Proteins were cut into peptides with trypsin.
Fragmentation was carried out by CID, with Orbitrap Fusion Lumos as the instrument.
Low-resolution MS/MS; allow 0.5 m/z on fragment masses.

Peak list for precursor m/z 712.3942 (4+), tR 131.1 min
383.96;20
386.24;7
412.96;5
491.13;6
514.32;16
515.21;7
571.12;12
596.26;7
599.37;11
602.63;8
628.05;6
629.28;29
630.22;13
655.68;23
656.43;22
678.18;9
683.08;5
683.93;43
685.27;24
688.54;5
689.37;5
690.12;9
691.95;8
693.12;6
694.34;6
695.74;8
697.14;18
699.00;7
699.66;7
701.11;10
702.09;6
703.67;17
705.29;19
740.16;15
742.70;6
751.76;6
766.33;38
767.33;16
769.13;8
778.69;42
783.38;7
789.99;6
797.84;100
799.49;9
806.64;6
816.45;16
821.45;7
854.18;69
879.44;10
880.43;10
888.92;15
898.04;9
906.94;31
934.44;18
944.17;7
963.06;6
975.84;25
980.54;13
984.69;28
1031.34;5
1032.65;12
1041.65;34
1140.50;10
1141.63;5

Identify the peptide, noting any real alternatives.
  [TMT6plex]-GVPLSDQDRIPWLC[Carbamidomethyl]TLHDILLR, 99%

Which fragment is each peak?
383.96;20 y6 2+
386.24;7 b2
412.96;5 ?
491.13;6 ?
514.32;16 y4
515.21;7 y4 isotope
571.12;12 ?
596.26;7 b4
599.37;11 b9 2+
602.63;8 ?
628.05;6 ?
629.28;29 y5
630.22;13 y5 isotope
655.68;23 ?
656.43;22 ?
678.18;9 ?
683.08;5 ?
683.93;43 y16 3+
685.27;24 ?
688.54;5 ?
689.37;5 ?
690.12;9 ?
691.95;8 ?
693.12;6 ?
694.34;6 ?
695.74;8 ?
697.14;18 ?
699.00;7 ?
699.66;7 ?
701.11;10 ?
702.09;6 ?
703.67;17 ?
705.29;19 ?
740.16;15 b17 3+
742.70;6 ?
751.76;6 ?
766.33;38 y6
767.33;16 y6 isotope
769.13;8 y12 2+
778.69;42 b18 3+
783.38;7 ?
789.99;6 ?
797.84;100 b12 2+
799.49;9 ?
806.64;6 ?
816.45;16 y13-H2O 2+ or b19 3+
821.45;7 ?
854.18;69 b13 2+ or y21 3+
879.44;10 y7
880.43;10 ?
888.92;15 ?
898.04;9 ?
906.94;31 ?
934.44;18 b14 2+
944.17;7 ?
963.06;6 ?
975.84;25 ?
980.54;13 y8
984.69;28 b15 2+
1031.34;5 ?
1032.65;12 ?
1041.65;34 ?
1140.50;10 y9
1141.63;5 y9 isotope

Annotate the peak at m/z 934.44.
The m/z 934.44 peak is b14 2+, meaning the first 14 residues (GVPLSDQDRIPWLC), charge 2+.

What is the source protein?
Probable gluconokinase (Idnk, Q8R0J8), residues 50 to 71.

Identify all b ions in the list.
b2, b4, b9, b12, b14, b15, b17 and b18.